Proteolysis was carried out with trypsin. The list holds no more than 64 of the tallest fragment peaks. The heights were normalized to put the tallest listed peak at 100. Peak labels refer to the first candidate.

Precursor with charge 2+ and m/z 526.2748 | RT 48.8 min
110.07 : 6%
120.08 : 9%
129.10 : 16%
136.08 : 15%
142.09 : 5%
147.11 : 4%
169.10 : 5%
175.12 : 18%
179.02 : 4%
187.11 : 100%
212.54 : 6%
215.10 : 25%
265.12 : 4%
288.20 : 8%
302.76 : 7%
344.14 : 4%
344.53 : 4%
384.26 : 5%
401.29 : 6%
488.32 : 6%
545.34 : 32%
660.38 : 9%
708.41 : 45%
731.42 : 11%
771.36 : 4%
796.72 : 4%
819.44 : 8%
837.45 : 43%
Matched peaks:
mz,ion
136.08,immonium Y
175.12,y1
187.11,a2
215.10,b2
288.20,y2
344.14,b3
384.26,y3-NH3
401.29,y3
488.32,y4
545.34,y5
708.41,y6
819.44,y7-H2O
837.45,y7
Assignment: DVEYGSILR, 0.99
PTMs: none; Formula: C46H74N12O16; Calculated mass: 1050.5346 Da; Mass error: +0.4 ppm; Share of listed intensity explained: 76%; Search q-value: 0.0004; Measured neutral mass: 1050.535 Da; Residues whose order the peaks leave open: D1-V2